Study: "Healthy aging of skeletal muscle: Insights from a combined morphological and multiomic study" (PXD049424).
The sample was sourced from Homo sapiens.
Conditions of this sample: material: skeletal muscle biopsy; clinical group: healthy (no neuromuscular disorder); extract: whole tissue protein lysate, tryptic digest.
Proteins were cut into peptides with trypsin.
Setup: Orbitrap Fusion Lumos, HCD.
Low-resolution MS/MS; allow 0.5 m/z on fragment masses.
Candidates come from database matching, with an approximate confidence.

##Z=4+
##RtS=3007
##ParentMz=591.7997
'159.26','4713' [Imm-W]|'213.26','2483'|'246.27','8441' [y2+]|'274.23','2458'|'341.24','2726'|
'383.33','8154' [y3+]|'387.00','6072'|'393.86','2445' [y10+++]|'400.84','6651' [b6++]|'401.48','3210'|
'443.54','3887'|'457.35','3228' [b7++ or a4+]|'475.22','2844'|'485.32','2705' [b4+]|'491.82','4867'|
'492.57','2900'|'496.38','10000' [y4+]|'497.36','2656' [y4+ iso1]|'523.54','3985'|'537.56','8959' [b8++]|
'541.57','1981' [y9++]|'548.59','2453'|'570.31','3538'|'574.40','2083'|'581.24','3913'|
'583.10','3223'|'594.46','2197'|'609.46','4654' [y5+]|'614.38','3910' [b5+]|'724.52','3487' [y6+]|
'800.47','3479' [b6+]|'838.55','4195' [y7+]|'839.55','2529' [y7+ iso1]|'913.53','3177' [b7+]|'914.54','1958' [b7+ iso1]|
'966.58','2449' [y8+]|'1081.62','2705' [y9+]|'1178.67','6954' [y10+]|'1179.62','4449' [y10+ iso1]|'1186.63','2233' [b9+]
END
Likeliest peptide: HPLHEWIC[+57.0215]LPDQNDIIHAR (99%)
Molecular formula: C105H158N32O29S
Calculated monoisotopic mass: 2363.1593 Da
Precursor error: +4.4 ppm
Intensity explained: 67%
Organism: Homo sapiens
Stretches of unproven order: H1-H4, A18-R19